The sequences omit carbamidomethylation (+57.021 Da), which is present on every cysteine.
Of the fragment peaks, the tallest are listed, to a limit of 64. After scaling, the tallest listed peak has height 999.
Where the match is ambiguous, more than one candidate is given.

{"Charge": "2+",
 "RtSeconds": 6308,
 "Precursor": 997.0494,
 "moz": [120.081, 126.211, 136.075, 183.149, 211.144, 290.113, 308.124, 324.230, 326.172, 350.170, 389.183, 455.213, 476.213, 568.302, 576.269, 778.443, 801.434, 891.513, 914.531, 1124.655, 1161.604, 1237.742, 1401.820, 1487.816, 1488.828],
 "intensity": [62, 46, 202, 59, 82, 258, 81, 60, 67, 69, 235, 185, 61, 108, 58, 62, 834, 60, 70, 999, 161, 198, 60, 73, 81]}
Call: GYSVVSYIPLIPVEEISK, highly likely, 90%
Mods: none
Elemental formula: C94H149N19O28
Calculated mass: 1992.0819 Da
Precursor error: +1.2 ppm
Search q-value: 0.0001
Protein match: REF/SRPP-like protein (LOC101268572, A0A3Q7GG77)
Taxon: Solanum lycopersicum
Residues whose order the peaks leave open: G1-S3, V4-Y7, P9-I11, P12-K18
Fragment assignments: [(136.075, "Imm-Y"), (183.149, "int IP-28"), (211.144, "int IP"), (290.113, "b3-18"), (308.124, "b3"), (324.230, "int IPL"), (326.172, "int PVE"), (350.170, "int YSV"), (389.183, "b4-18"), (455.213, "int PVEE"), (801.434, "y7"), (1124.655, "y10"), (1237.742, "y11")]

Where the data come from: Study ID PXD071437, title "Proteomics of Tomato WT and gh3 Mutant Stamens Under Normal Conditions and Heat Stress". Sample origin: Solanum lycopersicum. The sample: strain: Micro-Tom; material: stamens from 10 mm floral buds. Protease: trypsin. The spectra were recorded on Q Exactive.